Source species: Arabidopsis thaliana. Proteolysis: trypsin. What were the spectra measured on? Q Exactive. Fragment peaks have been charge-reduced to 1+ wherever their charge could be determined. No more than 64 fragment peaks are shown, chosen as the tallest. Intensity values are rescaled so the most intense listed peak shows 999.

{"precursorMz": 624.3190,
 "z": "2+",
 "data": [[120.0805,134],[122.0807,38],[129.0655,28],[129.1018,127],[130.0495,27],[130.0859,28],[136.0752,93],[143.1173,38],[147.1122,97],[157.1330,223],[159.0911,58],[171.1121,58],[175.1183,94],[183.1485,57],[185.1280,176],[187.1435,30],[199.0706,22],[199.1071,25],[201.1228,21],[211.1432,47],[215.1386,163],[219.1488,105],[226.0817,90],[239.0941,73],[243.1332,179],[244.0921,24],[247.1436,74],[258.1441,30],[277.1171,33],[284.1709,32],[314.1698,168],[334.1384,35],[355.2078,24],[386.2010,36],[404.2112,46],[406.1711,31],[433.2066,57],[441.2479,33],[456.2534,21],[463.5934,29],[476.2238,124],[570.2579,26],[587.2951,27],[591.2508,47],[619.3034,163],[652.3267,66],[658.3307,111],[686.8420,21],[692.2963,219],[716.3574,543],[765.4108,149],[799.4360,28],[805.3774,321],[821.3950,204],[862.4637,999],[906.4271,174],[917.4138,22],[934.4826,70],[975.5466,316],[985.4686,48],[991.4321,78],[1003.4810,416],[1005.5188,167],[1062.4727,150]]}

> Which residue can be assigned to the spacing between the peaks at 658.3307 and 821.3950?
A difference of 163.0643 is observed; it matches tyrosine (Y), residue mass 163.0633.

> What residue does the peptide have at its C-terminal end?
K, that is, lysine.

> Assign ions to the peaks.
147.1122 is y1 +K, 284.1709 is y2 +H, 355.2078 is y3 +A, 456.2534 is y4 +T, 587.2951 is y5 +M, 658.3307 is y6 +A, 821.3950 is y7 +Y, 934.4826 is y8 +L, 1005.5188 is y9 +A, 243.1332 is b2 +LE, 314.1698 is b3 +A, 129.1018 is y1-H2O, 130.0859 is y1-NH3, 215.1386 is a2, 136.0752 is Y immonium

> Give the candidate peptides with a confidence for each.
LEALYAMTAHK
Confidence: 90%
Not ruled out: none

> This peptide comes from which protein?
Eukaryotic translation initiation factor 3 subunit A (TIF3A1, Q9LD55), residues 171 to 181 (shared; other genes: 3).

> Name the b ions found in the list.
b2 and b3.

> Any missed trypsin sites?
No missed sites.

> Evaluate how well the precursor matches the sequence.
Theoretical m/z = 624.3263, thus error = -11.6 ppm.